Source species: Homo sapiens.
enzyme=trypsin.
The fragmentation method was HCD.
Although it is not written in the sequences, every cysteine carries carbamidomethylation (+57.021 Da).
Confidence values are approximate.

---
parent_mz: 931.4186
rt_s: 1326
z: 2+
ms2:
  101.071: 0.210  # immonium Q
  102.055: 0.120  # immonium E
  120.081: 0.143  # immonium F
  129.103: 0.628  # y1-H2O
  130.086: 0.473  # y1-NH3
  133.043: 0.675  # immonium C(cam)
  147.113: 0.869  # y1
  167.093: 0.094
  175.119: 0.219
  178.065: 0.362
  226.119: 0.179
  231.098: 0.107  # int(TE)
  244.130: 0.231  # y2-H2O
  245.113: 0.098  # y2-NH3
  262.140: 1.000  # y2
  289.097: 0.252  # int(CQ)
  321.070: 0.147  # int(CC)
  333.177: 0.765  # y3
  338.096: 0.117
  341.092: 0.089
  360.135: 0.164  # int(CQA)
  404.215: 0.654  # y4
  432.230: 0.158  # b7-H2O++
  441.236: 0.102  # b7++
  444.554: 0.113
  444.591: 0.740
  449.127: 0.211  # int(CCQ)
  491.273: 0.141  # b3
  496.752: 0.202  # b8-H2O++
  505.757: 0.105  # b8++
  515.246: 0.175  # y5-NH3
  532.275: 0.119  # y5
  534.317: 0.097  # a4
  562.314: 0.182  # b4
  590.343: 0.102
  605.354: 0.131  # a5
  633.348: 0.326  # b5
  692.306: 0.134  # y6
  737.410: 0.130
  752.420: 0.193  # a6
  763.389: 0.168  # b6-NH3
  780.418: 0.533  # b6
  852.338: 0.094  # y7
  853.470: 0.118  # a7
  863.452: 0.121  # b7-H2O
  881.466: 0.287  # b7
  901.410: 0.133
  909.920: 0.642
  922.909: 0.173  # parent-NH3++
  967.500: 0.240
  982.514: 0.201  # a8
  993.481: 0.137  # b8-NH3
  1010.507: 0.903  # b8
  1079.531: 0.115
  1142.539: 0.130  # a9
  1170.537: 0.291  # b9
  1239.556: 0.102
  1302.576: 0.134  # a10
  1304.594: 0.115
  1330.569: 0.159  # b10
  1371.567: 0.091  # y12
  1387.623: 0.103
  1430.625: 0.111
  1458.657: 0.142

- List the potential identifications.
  {"[+43.0058]-RYKAAFTECCQAADK": "98%"}

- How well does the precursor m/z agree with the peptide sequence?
  Taking 931.4196 as the calculated m/z, the error equals -1.1 ppm.